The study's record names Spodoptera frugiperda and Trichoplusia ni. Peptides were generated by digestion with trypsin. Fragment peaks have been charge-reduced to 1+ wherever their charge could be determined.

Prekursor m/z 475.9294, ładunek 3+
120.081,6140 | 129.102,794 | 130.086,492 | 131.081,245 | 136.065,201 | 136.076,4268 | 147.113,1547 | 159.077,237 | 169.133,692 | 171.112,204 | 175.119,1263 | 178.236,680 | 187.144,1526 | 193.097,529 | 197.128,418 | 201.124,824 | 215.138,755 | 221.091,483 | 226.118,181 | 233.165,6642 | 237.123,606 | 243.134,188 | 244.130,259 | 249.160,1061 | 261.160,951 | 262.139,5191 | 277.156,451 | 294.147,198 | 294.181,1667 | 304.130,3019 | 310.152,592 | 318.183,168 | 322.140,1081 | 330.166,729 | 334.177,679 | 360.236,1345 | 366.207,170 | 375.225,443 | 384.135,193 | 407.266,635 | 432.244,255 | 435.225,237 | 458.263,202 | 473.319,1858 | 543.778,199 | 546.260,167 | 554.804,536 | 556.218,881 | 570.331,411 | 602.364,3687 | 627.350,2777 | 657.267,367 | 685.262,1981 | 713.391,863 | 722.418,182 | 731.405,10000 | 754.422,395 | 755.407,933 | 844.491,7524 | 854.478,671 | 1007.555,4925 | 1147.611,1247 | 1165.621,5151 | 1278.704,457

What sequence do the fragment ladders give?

The neutral mass calculated from the precursor m/z 475.9294 and charge 3+ is 1424.766 Da.

From the C-terminus, the y series, with water plus one proton (19.018) as its origin:
y1 175.119: +156.101 = R
y3 360.236: +185.117 = a gap consistent with G + K
y4 473.319: +113.083 = L/I
y5 602.364: +129.045 = E
y6 731.405: +129.041 = E
y7 844.491: +113.086 = L/I
y8 1007.555: +163.064 = Y
y10 1165.621: +158.066 = a gap consistent with A + S, or G + T
y11 1278.704: +113.083 = L/I
Delta mass, final y ion to intact peptide (MH+): 147.07 = F

b ions, from the N-terminus, starting at a proton (1.007):
b2 261.160: +260.153 = a gap consistent with F + L/I
b3 318.183: +57.023 = G

Between the cleavages of b 318.183 and y 1007.555, by the precursor mass: 101.04 = T

Together the steps give FLGTYLEEL[185.117 Da]R, with each open stretch written as its mass. L is written for L/I.

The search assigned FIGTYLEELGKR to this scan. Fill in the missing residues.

GK accounts for the 185.117 gap (calc. 185.116).
Its calculated mass is 1424.766 Da, and the precursor gives 1424.766.

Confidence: high, 99%
Peak labels: 731.41 y6, 844.49 y7, 233.17 a2, 120.08 imm F, 1165.62 y10, 1007.56 y8, 136.08 imm Y, 602.36 y5, 304.13 internal-GTY-H2O, 473.32 y4, 360.24 y3, 175.12 y1, 1147.61 y10-H2O, 322.14 internal-GTY, 249.16 internal-YL-CO, 261.16 b2, 713.39 y6-H2O, 215.14 internal-LE-CO, 554.80 y9++, 1278.70 y11, 277.16 internal-YL, 131.08 internal-GT-CO, 159.08 internal-GT, 435.23 internal-IGTY, 171.11 internal-IG, 243.13 internal-LE, 366.21 y6++, 318.18 b3